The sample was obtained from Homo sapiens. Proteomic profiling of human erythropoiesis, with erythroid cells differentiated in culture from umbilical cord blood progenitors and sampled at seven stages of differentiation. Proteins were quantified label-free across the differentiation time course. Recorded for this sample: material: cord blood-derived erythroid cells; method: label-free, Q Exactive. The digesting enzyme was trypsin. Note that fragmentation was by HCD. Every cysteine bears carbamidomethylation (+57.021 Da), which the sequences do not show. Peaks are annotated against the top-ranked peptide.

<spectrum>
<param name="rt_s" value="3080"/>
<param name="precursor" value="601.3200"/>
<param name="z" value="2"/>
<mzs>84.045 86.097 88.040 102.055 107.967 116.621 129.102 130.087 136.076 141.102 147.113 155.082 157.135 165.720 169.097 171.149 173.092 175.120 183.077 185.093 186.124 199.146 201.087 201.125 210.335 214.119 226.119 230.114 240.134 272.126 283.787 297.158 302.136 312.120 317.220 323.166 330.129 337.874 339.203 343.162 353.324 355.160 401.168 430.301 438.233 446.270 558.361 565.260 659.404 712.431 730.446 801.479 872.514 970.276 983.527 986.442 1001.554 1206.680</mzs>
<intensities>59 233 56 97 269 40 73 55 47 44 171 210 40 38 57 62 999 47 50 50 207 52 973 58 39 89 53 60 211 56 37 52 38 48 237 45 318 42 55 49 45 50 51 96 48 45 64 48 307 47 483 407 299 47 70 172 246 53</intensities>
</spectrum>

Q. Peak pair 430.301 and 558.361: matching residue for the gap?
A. That is a gap of 128.060, so it matches glutamine (Q) (residue mass 128.059).

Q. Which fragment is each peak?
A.
- immonium E-H2O, 84.045
- immonium L/I, 86.097
- immonium E, 102.055
- y1-H2O, 129.102
- y1-NH3, 130.087
- y1, 147.113
- a2, 173.092
- b2-H2O, 183.077
- b2, 201.087
- int. AAA, 214.119
- int. TQ, 230.114
- int. EAA, 272.126
- a3, 302.136
- b3-H2O, 312.120
- y3, 317.220
- b3, 330.129
- int. EAAA, 343.162
- b4, 401.168
- y4, 430.301
- y5, 558.361
- y6, 659.404
- y7-H2O, 712.431
- y7, 730.446
- y8, 801.479
- y9, 872.514
- y10, 1001.554

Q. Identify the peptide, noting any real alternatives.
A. AQ[+0.9840]EAAATQLGLK (good)